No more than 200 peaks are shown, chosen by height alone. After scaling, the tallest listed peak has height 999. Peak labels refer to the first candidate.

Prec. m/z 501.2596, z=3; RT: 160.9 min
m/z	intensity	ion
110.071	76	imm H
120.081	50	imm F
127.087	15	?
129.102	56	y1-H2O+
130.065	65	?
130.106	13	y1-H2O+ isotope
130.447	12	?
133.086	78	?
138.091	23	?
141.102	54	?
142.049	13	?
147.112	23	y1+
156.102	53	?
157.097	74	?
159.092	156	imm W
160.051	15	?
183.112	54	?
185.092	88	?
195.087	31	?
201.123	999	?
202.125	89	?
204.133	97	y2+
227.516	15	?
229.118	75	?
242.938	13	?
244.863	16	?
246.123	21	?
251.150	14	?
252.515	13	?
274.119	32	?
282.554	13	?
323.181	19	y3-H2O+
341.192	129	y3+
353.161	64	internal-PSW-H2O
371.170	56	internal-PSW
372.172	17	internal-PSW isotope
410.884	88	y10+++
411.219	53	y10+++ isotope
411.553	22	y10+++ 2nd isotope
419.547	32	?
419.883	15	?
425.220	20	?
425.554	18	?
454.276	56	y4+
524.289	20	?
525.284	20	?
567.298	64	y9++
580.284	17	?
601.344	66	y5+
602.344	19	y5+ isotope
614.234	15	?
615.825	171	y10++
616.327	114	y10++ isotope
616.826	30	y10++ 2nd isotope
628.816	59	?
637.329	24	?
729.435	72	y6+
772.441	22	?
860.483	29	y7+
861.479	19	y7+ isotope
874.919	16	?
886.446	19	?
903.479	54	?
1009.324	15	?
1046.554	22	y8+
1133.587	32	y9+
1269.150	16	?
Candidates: {"(carb)-DLPSWMKFLHGK": 0.99}
Mods: carbamylation on the N-terminus | Chemical formula: C70H104N18O17S | Calculated monoisotopic mass: 1500.7548 Da | Error: +1.5 ppm | Backbone bonds with an ion: 10 of 11 | Source protein: DNA-dependent protein kinase catalytic subunit (PRKDC, P78527) | Location: 2121-2132 | Organism: Homo sapiens | Neutral mass: 1500.757 Da | Order taken from the database: D1-L2

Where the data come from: The biological material was derived from Homo sapiens. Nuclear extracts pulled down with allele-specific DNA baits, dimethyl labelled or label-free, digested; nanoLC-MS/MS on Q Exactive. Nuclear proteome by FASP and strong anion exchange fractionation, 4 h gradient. Experimental condition: strain: LoVo. Digestion: trypsin. Fragmentation mode: HCD.